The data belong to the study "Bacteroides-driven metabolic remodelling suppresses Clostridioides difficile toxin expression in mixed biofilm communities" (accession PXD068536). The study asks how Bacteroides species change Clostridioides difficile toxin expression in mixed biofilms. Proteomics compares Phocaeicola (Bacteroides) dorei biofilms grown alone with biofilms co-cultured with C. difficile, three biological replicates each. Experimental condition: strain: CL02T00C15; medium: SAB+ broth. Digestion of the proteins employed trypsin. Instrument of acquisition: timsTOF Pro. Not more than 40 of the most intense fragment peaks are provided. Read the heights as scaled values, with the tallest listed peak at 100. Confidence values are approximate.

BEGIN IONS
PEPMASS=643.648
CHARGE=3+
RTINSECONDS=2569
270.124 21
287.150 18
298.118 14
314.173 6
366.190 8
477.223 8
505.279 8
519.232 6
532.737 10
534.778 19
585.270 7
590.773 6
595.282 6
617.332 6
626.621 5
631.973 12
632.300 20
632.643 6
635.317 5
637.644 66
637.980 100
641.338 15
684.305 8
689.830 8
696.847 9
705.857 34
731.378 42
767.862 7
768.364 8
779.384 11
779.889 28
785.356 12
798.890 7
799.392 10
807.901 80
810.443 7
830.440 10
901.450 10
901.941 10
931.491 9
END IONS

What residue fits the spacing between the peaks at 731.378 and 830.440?
The residue mass of valine (V) is 99.068, which matches the gap of 99.062.

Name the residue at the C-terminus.
The residue is lysine (K).

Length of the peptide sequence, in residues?
Residue count: 16.

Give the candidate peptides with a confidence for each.
QWGFENVHTVPEQMVK (very strong)

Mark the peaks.
precursor-NH3^3+ (637.980), y14^2+ (807.901), precursor-H2O^3+ (637.644), y6 (731.378), y12^2+ (705.857), y9^2+ (534.778), a2 (287.150), y11^2+ (641.338), b2-NH3 (298.118), y13^2+ (779.384), y14-NH3^2+ (799.392), y7 (830.440), y8 (931.491), y12-H2O^2+ (696.847), b13-H2O^2+ isotope (768.364), y4 (505.279), y6^2+ (366.190), b13-H2O^2+ (767.862), y14-H2O^2+ (798.890), internal PEQMV (585.270), b10-H2O^2+ (590.773), b4 (519.232)

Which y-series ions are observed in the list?
y4, y6, y7, y8, y9, y11, y12, y13 and y14.